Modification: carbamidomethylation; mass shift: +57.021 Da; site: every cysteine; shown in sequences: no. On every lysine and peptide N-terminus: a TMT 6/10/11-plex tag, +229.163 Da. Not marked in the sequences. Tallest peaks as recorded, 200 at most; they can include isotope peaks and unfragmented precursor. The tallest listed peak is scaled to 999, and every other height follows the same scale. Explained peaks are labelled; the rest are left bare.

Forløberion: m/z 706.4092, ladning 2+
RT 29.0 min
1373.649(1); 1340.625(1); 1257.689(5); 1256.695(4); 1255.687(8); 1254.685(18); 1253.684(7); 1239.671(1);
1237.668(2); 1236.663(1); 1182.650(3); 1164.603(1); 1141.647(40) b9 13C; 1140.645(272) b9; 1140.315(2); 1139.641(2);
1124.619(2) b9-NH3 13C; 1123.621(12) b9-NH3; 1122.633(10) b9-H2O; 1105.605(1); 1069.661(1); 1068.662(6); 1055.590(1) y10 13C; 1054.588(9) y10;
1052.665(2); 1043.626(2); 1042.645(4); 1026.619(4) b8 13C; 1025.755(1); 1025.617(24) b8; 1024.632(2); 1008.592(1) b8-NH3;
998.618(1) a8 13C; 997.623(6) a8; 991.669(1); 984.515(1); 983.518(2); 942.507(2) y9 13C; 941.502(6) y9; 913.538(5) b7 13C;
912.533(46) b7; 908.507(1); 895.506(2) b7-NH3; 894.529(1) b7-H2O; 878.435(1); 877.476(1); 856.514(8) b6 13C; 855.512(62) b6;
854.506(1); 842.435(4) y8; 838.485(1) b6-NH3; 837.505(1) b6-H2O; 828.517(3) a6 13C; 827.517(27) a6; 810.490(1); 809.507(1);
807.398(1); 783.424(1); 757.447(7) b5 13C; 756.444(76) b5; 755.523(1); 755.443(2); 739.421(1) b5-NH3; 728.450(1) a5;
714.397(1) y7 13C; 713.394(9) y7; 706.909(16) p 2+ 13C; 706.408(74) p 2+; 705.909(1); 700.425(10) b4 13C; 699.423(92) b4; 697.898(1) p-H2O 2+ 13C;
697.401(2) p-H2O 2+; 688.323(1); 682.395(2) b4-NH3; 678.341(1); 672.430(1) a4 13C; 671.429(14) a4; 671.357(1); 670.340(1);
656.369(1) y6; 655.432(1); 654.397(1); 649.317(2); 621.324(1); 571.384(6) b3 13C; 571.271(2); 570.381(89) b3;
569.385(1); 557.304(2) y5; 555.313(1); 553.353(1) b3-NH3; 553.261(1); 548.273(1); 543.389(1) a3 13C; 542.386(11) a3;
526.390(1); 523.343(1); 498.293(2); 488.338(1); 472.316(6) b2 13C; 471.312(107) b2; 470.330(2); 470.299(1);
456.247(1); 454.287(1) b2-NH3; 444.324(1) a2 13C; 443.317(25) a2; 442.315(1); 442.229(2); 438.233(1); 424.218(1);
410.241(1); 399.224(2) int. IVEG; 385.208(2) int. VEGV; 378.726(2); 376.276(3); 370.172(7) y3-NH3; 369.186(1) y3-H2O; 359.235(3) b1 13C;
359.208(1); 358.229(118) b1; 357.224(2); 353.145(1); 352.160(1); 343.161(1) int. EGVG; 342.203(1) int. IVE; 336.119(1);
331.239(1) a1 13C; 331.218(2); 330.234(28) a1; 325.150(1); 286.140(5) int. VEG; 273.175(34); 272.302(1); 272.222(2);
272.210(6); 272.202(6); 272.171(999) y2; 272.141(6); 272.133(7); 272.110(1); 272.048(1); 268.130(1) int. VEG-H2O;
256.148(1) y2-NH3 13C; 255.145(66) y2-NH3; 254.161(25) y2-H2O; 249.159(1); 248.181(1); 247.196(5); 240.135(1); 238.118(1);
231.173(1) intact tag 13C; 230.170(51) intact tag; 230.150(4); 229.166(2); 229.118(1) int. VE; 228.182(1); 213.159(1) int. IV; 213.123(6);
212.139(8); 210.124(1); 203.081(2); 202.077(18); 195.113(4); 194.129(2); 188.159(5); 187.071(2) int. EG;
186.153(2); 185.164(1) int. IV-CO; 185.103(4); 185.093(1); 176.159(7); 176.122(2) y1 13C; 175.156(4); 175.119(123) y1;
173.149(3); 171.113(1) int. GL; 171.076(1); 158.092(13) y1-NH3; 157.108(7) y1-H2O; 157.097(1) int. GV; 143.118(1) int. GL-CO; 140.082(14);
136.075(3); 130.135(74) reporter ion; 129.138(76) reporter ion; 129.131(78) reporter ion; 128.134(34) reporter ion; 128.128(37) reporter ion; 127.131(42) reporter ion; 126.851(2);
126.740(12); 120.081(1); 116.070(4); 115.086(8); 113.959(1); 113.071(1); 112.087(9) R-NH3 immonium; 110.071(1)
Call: QIVEGVGLDPR
Posterior probability: 99%
PTMs: only the fixed ones; Molecular formula: C59[13C]4H107N16[15N]O19; Precursor error: +0.3 ppm; Matched intensity: 90%; Cleavages seen: 10 of 10; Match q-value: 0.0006; Neutral mass: 1410.804 Da

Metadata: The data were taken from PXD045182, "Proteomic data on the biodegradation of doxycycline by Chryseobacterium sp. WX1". In terms of species, the sample is from Chryseobacterium sp. P567. Experimental condition: strain: WX1; material: cells; time: 24 h; medium: doxycycline degradation medium. Protease used: trypsin. The measurements used Orbitrap Exploris 480 as the mass spectrometer and HCD for fragmentation.